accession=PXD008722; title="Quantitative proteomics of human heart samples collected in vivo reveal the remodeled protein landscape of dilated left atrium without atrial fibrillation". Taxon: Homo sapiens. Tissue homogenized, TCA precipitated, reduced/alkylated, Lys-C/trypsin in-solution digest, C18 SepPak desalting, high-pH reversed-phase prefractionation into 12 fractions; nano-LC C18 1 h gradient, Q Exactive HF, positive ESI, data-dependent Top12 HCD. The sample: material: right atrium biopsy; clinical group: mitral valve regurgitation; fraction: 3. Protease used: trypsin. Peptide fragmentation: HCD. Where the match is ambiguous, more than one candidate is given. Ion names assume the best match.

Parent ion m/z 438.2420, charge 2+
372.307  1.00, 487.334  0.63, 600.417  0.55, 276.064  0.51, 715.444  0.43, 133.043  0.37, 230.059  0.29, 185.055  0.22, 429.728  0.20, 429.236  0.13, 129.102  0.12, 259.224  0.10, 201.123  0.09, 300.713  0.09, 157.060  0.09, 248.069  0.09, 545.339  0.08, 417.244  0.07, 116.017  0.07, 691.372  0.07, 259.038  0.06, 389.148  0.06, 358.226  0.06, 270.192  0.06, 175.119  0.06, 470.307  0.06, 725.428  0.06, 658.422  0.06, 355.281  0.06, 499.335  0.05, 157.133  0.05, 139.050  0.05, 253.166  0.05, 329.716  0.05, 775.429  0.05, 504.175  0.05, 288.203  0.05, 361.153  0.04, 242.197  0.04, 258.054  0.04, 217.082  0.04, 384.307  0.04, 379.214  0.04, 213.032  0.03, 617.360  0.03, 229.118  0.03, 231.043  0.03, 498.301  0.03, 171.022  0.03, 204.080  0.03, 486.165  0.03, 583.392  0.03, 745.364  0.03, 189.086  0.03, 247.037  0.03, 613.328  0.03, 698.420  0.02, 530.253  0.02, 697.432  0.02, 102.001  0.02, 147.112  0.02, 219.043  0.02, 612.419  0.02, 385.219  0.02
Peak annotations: y(1) +R (175.119) | y(4) +ALK (487.334) | y(5) +I (600.417) | y(5)++ (300.713) | y(6) +D (715.444) | y(6)++ (358.226) | b(2) +C(cam)D (276.064) | b(3) +I (389.148) | y(4)-NH3 (470.307) | y(5)-NH3 (583.392) | y(6)-H2O (697.432) | y(6)-NH3 (698.420) | b(2)-H2O (258.054) | a(1) (133.043) | a(2) (248.069) | a(3) (361.153) | precursor-H2O++ (429.236) | precursor-NH3++ (429.728) | DI-CO internal (201.123) | DI internal (229.118)
Sequence: C(cam)DIALKR 0.80 or something unlisted 0.20